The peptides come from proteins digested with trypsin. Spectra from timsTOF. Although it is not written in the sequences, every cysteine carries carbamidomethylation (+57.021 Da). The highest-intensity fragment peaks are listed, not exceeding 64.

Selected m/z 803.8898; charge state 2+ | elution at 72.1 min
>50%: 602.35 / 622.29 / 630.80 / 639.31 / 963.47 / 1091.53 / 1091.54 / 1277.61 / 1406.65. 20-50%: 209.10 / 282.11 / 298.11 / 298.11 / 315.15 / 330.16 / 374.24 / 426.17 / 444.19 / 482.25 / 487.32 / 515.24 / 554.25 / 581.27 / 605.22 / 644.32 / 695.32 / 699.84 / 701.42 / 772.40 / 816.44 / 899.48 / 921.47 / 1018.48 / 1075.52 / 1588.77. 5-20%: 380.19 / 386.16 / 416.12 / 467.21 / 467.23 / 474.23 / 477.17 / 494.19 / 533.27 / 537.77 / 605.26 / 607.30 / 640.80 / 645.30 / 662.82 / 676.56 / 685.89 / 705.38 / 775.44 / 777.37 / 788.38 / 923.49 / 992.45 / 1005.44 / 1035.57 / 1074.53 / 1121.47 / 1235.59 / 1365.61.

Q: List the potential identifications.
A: SLEWQM[Oxidation]DVDLLNK, high, 99%

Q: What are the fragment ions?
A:
330.16  b3
374.24  y3
482.25  y8^2
487.32  y4
602.35  y5
630.80  y10-17^2
639.31  y10^2
695.32  y11-17^2
701.42  y6
816.44  y7
899.48  y8-64
963.47  y8
1005.44  b8
1074.53  y9-17
1091.54  y9
1277.61  y10
1406.65  y11

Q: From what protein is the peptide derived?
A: 26S proteasome non-ATPase regulatory subunit 6 (PSMD6, Q3T0B2), residues 60 to 72.

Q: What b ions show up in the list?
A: b3 and b8.

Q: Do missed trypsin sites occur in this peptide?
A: No site was missed.

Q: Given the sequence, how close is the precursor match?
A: Error in ppm: -3.6 (calculated m/z 803.8927).